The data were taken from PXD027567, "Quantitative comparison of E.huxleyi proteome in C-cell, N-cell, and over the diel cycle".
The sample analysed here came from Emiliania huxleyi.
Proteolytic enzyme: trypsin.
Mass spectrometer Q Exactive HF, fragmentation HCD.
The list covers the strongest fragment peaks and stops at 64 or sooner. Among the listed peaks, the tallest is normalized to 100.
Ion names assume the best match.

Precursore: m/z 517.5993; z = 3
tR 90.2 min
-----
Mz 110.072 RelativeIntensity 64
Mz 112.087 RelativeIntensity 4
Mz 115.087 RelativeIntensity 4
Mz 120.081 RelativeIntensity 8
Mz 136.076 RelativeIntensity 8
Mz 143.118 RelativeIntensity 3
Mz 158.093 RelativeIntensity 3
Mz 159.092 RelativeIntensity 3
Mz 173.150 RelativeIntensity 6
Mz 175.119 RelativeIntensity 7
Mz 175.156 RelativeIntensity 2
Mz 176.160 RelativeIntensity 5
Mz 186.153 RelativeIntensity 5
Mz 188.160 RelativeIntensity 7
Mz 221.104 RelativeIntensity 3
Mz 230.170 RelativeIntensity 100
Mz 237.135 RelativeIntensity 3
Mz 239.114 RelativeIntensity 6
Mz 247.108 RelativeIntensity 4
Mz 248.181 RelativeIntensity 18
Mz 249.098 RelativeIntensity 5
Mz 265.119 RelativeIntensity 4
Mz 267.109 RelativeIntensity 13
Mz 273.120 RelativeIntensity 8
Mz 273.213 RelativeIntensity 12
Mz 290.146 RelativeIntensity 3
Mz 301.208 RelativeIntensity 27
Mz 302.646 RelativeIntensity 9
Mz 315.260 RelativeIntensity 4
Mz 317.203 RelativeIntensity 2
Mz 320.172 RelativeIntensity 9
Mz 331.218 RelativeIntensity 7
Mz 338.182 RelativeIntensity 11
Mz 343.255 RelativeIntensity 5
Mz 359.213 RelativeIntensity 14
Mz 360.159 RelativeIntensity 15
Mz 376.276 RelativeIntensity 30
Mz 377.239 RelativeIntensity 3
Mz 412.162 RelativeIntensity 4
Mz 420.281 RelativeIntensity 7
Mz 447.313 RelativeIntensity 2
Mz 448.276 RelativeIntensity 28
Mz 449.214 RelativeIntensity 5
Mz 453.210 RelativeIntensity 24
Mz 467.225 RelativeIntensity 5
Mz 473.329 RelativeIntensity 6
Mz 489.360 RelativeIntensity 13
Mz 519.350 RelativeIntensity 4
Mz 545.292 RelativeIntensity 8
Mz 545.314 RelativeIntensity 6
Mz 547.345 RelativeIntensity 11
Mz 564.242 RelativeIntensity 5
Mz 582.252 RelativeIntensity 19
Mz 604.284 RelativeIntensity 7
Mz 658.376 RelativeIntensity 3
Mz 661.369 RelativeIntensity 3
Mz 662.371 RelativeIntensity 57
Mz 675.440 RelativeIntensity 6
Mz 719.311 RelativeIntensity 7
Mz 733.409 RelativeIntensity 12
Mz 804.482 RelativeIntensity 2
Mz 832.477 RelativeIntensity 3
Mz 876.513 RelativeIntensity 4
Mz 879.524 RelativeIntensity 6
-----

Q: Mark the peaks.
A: 290.15: y2 +RD | 453.21: y3 +Y | 582.25: y4 +E | 719.31: y5 +H | 360.16: y5(2+) | 301.21: b1 +(+229.16)-A | 448.28: b2 +F | 547.35: b3 +V | 662.37: b4 +D | 733.41: b5 +A | 832.48: b6 +V | 273.12: y2-17 | 564.24: y4-18 | 273.21: a1 | 420.28: a2 | 519.35: a3 | 804.48: a6 | 237.14: int(VH) | 239.11: int(HE-28) | 249.10: int(HE-18) | 267.11: int(HE) | 320.17: int(YR) | 449.21: int(EYR) | 110.07: immonium H | 112.09: immonium R-17 | 120.08: immonium F | 136.08: immonium Y | 230.17: tag ion

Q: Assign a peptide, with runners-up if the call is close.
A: (+229.16)-AFVDAVHEYRD, secure, 99%

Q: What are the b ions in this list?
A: b1, b2, b3, b4, b5 and b6.

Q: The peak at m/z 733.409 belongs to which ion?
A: For m/z 733.409, the assignment is b5: the first 5 residues (AFVDA), charge 1+.

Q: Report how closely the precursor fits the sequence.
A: Calculated m/z: 517.5982; error: +2.1 ppm.

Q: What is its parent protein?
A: Uroporphyrinogen decarboxylase (EHUX00137_LOCUS8124, A0A7S3W3H8), residues 386 to 396; it is shared, with other genes numbering 1.